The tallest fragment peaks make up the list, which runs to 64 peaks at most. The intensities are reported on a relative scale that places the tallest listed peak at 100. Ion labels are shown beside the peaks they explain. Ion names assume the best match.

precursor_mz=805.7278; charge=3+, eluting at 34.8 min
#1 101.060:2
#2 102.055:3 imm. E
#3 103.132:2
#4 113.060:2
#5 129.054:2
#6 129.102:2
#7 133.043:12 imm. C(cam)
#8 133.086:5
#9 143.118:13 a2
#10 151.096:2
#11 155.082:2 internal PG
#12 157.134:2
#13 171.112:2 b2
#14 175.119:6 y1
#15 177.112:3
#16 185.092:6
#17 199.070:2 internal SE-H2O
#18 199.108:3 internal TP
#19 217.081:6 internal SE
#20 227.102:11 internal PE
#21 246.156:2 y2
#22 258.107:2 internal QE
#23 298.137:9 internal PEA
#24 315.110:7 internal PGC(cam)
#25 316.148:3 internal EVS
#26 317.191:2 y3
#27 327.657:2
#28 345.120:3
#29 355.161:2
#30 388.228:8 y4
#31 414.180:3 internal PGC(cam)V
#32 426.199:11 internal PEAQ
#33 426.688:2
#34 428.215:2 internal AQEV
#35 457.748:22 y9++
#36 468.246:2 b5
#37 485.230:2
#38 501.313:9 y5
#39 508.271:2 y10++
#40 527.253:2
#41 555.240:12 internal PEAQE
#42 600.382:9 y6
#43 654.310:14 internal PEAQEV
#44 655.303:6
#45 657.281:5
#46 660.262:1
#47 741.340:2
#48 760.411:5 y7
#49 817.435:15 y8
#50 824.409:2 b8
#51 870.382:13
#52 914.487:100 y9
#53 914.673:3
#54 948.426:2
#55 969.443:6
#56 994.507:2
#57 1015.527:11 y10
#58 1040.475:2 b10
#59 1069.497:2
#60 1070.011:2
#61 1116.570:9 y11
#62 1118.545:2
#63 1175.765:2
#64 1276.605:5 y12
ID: GIPEAQEVSEVC(cam)TTPGC(cam)VIAAAR
Confidence: 99%
Formula: C100H167N29O36S2
Theoretical neutral mass: 2414.1570 Da
Precursor mass error: +1.9 ppm
Explained intensity: 78%
Backbone bonds with an ion: 16 of 22
Source protein: Membrane metallo-endopeptidase-like 1 (MMEL1, Q495T6)
Taxon: Homo sapiens
Measured neutral mass: 2414.162 Da

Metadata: Biological source: Homo sapiens. Recorded for this sample: material: ejaculated spermatozoa. enzyme=trypsin. Acquired with HCD fragmentation.